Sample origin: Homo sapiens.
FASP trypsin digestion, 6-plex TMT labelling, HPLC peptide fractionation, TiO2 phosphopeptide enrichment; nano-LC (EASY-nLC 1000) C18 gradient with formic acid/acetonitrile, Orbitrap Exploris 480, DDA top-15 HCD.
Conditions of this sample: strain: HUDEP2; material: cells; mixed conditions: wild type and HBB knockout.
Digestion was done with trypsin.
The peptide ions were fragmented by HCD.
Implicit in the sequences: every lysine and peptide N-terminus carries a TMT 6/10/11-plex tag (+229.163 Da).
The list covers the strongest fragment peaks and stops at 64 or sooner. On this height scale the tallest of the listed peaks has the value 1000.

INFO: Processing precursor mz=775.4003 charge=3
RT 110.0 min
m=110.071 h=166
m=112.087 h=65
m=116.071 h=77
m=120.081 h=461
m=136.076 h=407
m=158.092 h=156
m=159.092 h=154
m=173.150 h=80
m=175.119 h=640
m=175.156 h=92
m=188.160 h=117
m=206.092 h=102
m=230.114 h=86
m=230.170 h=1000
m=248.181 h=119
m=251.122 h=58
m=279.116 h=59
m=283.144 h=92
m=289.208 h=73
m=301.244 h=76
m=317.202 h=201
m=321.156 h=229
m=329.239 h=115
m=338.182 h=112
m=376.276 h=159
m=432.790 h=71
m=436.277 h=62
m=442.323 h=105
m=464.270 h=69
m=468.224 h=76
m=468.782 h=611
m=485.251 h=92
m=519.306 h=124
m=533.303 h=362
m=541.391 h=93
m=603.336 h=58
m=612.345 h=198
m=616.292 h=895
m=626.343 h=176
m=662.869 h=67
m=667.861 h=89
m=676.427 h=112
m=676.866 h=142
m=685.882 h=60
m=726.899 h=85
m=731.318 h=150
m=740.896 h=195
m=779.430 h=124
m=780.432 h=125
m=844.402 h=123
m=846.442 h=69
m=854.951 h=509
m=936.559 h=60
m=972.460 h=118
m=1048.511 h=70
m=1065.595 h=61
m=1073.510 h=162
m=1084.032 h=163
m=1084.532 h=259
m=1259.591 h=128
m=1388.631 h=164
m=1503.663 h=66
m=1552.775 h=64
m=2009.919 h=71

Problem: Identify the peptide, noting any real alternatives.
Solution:
1. SFKDEWTQLDMFYR: 0.99

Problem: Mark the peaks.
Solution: 112.087 immonium R-NH3, 120.081 immonium F, 136.076 immonium Y, 158.092 y1-NH3, 159.092 immonium W, 175.119 y1, 230.114 internal TQ, 230.170 tag ion, 251.122 internal MF-CO, 279.116 internal MF, 289.208 a1, 317.202 b1, 321.156 y2-NH3, 338.182 y2, 436.277 a2, 464.270 b2, 468.224 y3-NH3, 468.782 b4 2+, 485.251 y3, 533.303 b5 2+, 616.292 y4, 626.343 b6 2+, 667.861 b7-H2O 2+, 676.866 b7 2+, 731.318 y5, 740.896 b8 2+, 844.402 y6, 846.442 b10-NH3 2+, 854.951 b10 2+, 936.559 b4, 972.460 y7, 1065.595 b5, 1073.510 y8, 1259.591 y9, 1388.631 y10, 1503.663 y11

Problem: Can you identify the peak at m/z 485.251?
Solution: m/z 485.251 corresponds to y3, i.e. the last 3 residues (FYR), charge 1+.